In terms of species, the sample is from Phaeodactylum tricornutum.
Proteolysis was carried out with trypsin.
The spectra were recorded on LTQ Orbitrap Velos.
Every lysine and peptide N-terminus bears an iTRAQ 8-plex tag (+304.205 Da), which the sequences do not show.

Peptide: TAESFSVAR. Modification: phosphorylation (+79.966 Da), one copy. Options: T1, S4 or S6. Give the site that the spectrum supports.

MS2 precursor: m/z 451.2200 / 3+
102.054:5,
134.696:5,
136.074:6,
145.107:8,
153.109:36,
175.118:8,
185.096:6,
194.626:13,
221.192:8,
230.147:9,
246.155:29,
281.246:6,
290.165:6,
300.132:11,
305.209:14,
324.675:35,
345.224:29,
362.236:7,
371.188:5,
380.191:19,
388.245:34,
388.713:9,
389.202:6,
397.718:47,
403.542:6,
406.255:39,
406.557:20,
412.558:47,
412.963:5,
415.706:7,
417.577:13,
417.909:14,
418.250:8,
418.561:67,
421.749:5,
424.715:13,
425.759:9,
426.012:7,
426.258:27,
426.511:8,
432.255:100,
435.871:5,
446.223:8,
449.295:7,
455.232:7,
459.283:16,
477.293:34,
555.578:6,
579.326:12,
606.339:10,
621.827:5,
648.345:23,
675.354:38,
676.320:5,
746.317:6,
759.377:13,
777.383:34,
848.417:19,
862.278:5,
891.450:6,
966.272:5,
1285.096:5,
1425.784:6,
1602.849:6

The modification lies on S4, hence TAES[Phospho]FSVAR. Evidence: y5(2+) at 290.165, y4 at 432.255 and y5 at 579.326. Fits S4. Does not fit S6. Modification at S4 explains b1 at 406.255, b2 at 477.293 and b3 at 606.339; modification at T1 does not.

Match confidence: 90%
Ion assignments: 102.05 (imm. E), 175.12 (y1), 246.16 (y2), 290.17 (y5(2+)), 305.21 (cleaved tag), 324.68 (y6-H3PO4(2+)), 345.22 (y3), 389.20 (y7-H3PO4(2+)), 406.26 (b1), 418.56 (precursor-H3PO4(3+)), 424.72 (y8-H3PO4(2+)), 432.26 (y4), 449.30 (a2), 459.28 (b2-H2O), 477.29 (b2), 579.33 (y5), 606.34 (b3), 648.35 (y6-H3PO4), 675.35 (b4-H3PO4), 746.32 (y6), 777.38 (y7-H3PO4), 848.42 (y8-H3PO4)